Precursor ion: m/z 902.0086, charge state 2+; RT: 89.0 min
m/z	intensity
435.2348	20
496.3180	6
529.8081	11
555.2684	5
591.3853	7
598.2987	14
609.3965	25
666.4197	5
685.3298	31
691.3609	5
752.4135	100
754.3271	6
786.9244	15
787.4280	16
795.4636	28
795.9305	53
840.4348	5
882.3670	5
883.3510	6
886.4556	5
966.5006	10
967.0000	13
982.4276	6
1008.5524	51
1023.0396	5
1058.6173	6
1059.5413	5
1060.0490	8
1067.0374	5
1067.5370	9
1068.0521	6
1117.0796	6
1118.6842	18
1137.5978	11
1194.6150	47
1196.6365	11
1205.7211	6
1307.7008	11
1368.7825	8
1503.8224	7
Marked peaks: 435.23 y3, 496.32 b5, 591.39 b6-H2O, 598.30 y4, 609.40 b6, 666.42 b7, 685.33 y5, 752.41 y13++, 786.92 y14-H2O++, 787.43 y14-H2O++ iso1, 795.46 b8, 795.93 y14++, 1008.55 y8, 1118.68 b11, 1137.60 y9, 1194.62 y10, 1205.72 b12, 1307.70 y11, 1368.78 b13, 1503.82 y13
Proposed peptide: VLSPVLGEPLISYPYR
Certainty: firm, 99%
Not ruled out: none in contention
Explained intensity: 78%; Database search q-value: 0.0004; Observed mass: 1802.003 Da; Order not fixed by the main ion series: V1-L2, P4-V5, P9-I11, P14-R16

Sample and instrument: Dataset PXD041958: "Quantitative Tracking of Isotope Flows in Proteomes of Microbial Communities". The study develops a proteomic stable isotope probing method that identifies and quantifies 15N incorporation into thousands of proteins from microbial community samples. It was validated with acid mine drainage biofilm standards of known 15N enrichment and then used to follow 15N flow from established into regrowing biofilms over time. These runs are repeat injections of one dynamic SIP sample at the first time point. Conditions of this sample: organism: acid mine drainage microbial community; material: biofilm; time: time point 0; setting: laboratory bioreactor, 40 °C, aerobic. The proteins had been digested by trypsin. Fragment spectra were generated by CID and measured on LTQ Orbitrap Velos.